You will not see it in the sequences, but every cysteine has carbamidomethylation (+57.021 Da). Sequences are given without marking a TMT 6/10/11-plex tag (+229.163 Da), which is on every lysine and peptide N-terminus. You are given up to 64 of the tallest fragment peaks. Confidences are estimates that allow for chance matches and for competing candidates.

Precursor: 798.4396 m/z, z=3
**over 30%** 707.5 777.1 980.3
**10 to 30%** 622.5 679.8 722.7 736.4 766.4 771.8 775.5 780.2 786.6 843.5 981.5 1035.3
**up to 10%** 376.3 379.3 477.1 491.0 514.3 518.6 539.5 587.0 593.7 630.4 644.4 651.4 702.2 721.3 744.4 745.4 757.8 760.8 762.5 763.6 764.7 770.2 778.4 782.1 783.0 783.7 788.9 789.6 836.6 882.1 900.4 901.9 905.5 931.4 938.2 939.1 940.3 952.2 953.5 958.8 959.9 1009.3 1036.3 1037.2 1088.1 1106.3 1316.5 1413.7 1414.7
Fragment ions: {"514.3": "y4", "630.4": "b4", "644.4": "b10++", "679.8": "b11++", "707.5": "y13++", "744.4": "y6 or b5", "777.1": "b13++", "843.5": "b6", "980.3": "b7", "981.5": "b7 M+1", "1413.7": "y13", "1414.7": "y13 M+1"}
Assignment: ASLENVHPPIAPPPTEIPER
How sure: confident, 99%
Not ruled out: nothing close
Bonds covered: 7 of 19 | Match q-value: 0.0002 | Protein: E3 ubiquitin-protein ligase Hakai (CBLL1, Q75N03) | Residues: 200-219 | Species: Homo sapiens | Measured neutral mass: 2392.297 Da | Stretches of unproven order: A1-E4, N5-V6, P8-I10, P14-E16, I17-R20

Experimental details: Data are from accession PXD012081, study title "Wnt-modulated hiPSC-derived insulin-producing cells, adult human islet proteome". Taxonomy: Homo sapiens. Sample details: run type: fraction series; material: hiPSC-derived pancreatic endocrine cells and adult pancreatic islets (mixed in TMT pool); extract: basic pH reversed-phase peptide fraction. enzyme=trypsin. Fragment spectra were generated by CID and measured on Orbitrap Fusion. Expect fragment mass errors of up to 0.5 m/z.